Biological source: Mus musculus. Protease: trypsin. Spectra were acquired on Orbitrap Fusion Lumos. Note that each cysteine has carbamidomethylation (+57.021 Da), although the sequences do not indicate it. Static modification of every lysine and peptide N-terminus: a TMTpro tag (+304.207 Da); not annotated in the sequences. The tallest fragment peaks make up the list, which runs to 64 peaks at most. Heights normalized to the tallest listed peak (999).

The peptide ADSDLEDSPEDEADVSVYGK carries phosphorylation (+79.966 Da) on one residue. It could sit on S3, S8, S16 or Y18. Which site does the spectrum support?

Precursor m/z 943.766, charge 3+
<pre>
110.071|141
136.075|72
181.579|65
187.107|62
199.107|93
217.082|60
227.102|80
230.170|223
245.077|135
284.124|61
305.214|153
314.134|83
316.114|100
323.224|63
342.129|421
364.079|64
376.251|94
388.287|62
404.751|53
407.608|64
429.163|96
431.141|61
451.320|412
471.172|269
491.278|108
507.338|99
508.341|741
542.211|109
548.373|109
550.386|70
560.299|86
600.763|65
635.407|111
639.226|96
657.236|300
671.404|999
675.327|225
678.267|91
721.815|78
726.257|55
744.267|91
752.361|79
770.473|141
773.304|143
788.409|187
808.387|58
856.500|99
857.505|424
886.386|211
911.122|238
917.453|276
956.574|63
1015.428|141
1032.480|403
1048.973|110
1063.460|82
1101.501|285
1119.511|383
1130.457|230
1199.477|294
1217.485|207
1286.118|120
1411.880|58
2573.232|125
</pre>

Modification site S3, peptide ADS(+79.97)DLEDSPEDEADVSVYGK. Ion(s) b(4) at 773.304, b(5) at 886.386 and b(7) at 1130.457: match for S3, no match for S8. For y(5) at 857.505, b(5) at 886.386 and b(7) at 1130.457, S3 gives a match and placement on S16 gives none. Agreement with y(3) at 671.404, y(5) at 857.505 and b(7) at 1130.457 is found for S3 but not for Y18.

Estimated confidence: firm
Fragment ions: Y immonium at 136.075; VS internal at 187.107; PE-CO internal at 199.107; ED-CO internal at 217.082; PE internal at 227.102; ED internal at 245.077; whole tag at 305.214; SPE internal at 314.134; DEA internal at 316.114; PED internal at 342.129; b(1) at 376.251; EDSP internal at 429.163; DEAD internal at 431.141; y(1) at 451.320; PEDE internal at 471.172; b(2) at 491.278; y(2) at 508.341; PEDEA internal at 542.211; b(3)-H3PO4 at 560.299; PEDEAD internal at 657.236; y(3) at 671.404; b(4)-H3PO4 at 675.327; y(4) at 770.473; b(4) at 773.304; b(5)-H3PO4 at 788.409; y(5) at 857.505; b(5) at 886.386; b(6)-H3PO4 at 917.453; y(6) at 956.574; b(6) at 1015.428; b(7)-H3PO4 at 1032.480; b(8)-H3PO4 at 1119.511; b(7) at 1130.457; b(8)-H2O at 1199.477; b(8) at 1217.485